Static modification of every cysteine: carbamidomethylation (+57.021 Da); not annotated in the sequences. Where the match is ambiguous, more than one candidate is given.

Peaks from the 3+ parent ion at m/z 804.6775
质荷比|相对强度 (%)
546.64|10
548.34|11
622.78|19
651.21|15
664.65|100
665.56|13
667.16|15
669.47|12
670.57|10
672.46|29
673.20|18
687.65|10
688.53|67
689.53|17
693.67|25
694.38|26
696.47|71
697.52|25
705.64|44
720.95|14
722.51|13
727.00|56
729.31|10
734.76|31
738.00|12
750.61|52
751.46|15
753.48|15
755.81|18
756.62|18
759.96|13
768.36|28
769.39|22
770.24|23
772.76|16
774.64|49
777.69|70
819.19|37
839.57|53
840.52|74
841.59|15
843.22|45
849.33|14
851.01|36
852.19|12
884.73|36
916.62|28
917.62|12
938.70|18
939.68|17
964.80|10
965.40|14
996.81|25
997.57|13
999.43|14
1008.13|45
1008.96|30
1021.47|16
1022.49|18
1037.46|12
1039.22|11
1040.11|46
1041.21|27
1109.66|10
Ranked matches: {"FSVSCMHGDM[Oxidation]PQAERDEIMR": "60%", "FSVSCM[Oxidation]HGDMPQAERDEIMR": "35%"}
Protein: Probable eukaryotic initiation factor 4A (TCDM_08391, V5ASE8); Protein positions: 286-305; Protein's organism: Trypanosoma cruzi; Precursor neutral mass: 2411.011 Da
Peak identities under the best match:
y4	548.34
y6	819.19
y10++	622.78
y11++	696.47
y14++	851.01
y15++	916.62
y17++	1040.11
y18+++	727.00
b7	849.33
b9	1021.47

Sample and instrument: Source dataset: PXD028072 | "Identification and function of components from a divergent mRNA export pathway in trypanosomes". Species of origin: Trypanosoma cruzi Dm28c. The sample: strain: Dm28c; treatment: pull-down bait TceIF4AIII. Cleavage enzyme: trypsin. MS used: LTQ Orbitrap XL ETD. Fragment m/z values are accurate only to about 0.5.